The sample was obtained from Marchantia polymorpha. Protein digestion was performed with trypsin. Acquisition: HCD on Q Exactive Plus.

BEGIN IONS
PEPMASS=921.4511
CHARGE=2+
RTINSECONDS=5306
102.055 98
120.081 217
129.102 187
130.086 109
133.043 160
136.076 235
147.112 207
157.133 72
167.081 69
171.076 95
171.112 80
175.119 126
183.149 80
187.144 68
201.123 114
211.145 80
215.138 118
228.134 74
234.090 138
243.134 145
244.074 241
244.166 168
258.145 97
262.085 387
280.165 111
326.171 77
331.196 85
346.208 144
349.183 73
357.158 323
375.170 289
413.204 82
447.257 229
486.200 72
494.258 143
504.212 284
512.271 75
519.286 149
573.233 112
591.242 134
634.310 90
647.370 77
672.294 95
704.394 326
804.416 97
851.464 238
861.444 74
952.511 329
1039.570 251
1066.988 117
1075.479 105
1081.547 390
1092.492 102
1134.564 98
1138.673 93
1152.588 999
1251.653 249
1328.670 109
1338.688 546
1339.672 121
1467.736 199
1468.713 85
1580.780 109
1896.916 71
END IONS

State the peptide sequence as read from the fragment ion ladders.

Given a precursor m/z of 921.4511 and a charge of 2+, the neutral mass equals 1840.888 Da.

y ladder from the C-terminus, baseline water + proton = 19.018:
y1 147.112: +128.094 = K
y3 346.208: +199.096 = a gap, perhaps A + Q
y4 447.257: +101.049 = T
y6 647.370: +200.113 = a gap, perhaps L/I + S, or T + V
y7 704.394: +57.024 = G
y8 851.464: +147.070 = F
y9 952.511: +101.047 = T
y10 1081.547: +129.036 = E
y11 1152.588: +71.041 = A
y12 1251.653: +99.065 = V
y13 1338.688: +87.035 = S
y14 1467.736: +129.048 = E
Spacing between the final y ion and MH+: 374.16 = an unassigned stretch

The b series goes from the N-terminus, and its starting value is a proton (1.007):
b2 262.085: +261.078 = a gap, perhaps C(+57.02) + T, or M(+15.99) + N
b3 375.170: +113.085 = L/I
b4 504.212: +129.042 = E
b5 591.242: +87.030 = S

Partial sequence: [gap 261.078]LESVAETFG[gap 200.113]T[gap 199.096]K. L = Leu or Ile.

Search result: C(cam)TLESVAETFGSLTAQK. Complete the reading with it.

261.078 Da is C(cam)T, whose residues add up to 261.078.
200.113 Da is SL, whose residues add up to 200.116.
199.096 Da is AQ, whose residues add up to 199.096.
Its calculated mass is 1840.888 Da, and the precursor gives 1840.888.

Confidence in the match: 0.99
Fragment matches: 102.055 = imm E; 120.081 = imm F; 129.102 = y1-H2O; 130.086 = y1-NH3; 133.043 = a1; 147.112 = y1; 171.112 = int. VA; 187.144 = int. TL-CO; 201.123 = int. SL; 215.138 = int. TL; 234.090 = a2; 243.134 = int. LE; 244.074 = b2-H2O; 258.145 = y2-NH3; 262.085 = b2; 346.208 = y3; 357.158 = b3-H2O; 375.170 = b3; 447.257 = y4; 486.200 = b4-H2O; 504.212 = b4; 573.233 = b5-H2O; 591.242 = b5; 647.370 = y6; 672.294 = b6-H2O; 704.394 = y7; 851.464 = y8; 952.511 = y9; 1081.547 = y10; 1134.564 = y11-H2O; 1152.588 = y11; 1251.653 = y12; 1338.688 = y13; 1467.736 = y14